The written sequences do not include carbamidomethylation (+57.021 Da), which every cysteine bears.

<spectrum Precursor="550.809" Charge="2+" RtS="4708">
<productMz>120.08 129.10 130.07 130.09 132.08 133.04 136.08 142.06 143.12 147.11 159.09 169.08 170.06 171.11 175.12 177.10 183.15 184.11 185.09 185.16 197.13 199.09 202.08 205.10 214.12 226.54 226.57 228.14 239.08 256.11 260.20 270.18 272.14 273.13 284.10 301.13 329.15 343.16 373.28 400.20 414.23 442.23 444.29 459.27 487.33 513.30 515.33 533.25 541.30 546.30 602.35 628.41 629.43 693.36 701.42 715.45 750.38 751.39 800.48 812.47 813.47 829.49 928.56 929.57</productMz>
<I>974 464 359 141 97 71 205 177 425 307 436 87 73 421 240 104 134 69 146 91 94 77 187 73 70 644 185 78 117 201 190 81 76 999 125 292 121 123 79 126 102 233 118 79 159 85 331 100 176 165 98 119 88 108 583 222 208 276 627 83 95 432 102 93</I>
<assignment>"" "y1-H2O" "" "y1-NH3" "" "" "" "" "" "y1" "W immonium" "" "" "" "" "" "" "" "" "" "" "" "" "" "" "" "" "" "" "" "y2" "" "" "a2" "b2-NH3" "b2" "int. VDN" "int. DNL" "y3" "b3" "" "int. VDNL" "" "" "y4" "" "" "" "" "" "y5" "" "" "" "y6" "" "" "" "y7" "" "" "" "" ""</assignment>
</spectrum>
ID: NWVVDNLIK - 99%
PTMs: none
Formula: C51H81N13O14
Matched intensity: 37%
Bond coverage: 7 of 8
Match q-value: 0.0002
Species: Fervidobacterium pennivorans
Observed mass: 1099.603 Da
Likely also present: GLVNSLAGVLR, 2+, precursor 549.83. Ions: b2 171.11, y1 175.12, b3 270.18, y4 444.29, y5 515.33, y6 628.41, y7 715.45, y8 829.49, y9 928.56

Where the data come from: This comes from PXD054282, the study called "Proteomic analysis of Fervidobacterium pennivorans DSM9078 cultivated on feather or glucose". The biological material was derived from Fervidobacterium pennivorans DSM 9078. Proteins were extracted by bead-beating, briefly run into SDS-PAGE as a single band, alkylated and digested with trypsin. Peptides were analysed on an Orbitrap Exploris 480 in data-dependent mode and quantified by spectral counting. Experimental condition: strain: DSM 9078; genome: CP003260. Peptides were generated by digestion with trypsin. MS used: Orbitrap Exploris 480.